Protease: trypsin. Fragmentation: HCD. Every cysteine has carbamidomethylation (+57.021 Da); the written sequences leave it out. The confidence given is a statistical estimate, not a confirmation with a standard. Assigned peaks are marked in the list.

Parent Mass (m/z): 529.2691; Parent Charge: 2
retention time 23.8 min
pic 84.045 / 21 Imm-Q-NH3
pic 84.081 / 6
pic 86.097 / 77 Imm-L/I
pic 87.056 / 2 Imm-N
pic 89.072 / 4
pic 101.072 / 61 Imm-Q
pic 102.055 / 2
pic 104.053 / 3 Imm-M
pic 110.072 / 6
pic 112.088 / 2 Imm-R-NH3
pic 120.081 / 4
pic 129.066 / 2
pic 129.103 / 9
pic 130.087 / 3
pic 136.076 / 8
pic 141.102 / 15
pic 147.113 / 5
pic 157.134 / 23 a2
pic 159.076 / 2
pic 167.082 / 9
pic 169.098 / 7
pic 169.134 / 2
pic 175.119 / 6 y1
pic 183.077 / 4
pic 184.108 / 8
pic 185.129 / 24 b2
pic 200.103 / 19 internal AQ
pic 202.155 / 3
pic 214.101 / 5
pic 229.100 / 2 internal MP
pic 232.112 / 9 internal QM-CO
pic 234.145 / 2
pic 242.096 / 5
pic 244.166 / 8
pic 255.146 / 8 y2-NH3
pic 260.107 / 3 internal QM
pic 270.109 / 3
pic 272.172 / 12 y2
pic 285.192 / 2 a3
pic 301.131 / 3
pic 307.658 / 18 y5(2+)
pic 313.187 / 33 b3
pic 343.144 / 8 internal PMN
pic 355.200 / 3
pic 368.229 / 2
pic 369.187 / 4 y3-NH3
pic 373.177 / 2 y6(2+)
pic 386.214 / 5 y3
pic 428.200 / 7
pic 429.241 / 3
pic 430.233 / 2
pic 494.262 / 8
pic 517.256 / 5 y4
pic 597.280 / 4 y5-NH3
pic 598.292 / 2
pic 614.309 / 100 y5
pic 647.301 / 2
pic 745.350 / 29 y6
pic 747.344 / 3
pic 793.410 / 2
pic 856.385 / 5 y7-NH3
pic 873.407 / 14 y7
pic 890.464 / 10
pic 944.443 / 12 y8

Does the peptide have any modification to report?
No modifications to list.

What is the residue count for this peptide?
It has 9 residues.

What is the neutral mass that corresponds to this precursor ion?
Neutral mass: 1056.524 Da; formula: (m/z − 1.00728) × 2.

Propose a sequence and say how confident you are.
IAQMPMNPR
Certainty: high

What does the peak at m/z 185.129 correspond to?
At m/z 185.129 the ion is b2, which denotes the first 2 residues (IA), charge 1+.